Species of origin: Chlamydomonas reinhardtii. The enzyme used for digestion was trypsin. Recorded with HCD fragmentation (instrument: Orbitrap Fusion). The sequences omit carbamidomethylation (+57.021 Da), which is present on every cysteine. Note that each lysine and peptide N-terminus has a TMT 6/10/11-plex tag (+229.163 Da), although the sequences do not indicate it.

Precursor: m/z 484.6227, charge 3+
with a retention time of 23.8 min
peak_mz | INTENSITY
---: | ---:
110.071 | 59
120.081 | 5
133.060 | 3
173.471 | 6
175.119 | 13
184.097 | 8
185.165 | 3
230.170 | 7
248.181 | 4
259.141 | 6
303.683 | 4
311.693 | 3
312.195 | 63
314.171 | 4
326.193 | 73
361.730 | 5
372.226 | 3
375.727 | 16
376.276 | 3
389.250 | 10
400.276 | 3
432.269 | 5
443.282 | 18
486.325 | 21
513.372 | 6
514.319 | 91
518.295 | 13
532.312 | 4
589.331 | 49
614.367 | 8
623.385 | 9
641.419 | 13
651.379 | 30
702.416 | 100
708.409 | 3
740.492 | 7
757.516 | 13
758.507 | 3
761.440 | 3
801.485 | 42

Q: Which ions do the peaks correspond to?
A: immonium H = 110.07 | y1 = 175.12 | cleaved tag = 230.17 | y2-17 = 259.14 | internal-LAE = 314.17 | b4^2 = 326.19 | y3-17 = 372.23 | b5^2 = 375.73 | y3 = 389.25 | b6^2 = 432.27 | b2 = 443.28 | a3 = 486.33 | b3 = 514.32 | y4 = 518.30 | b8^2 = 532.31 | y5 = 589.33 | a4 = 623.39 | b4 = 651.38 | y6 = 702.42 | y7 = 801.49

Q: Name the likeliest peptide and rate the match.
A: VNAHVLAELTR, probability 99%

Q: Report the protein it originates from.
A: Long-chain-fatty-acid--CoA ligase (CHLRE_13g566650v5, A0A2K3CZB8), residues 596 to 606.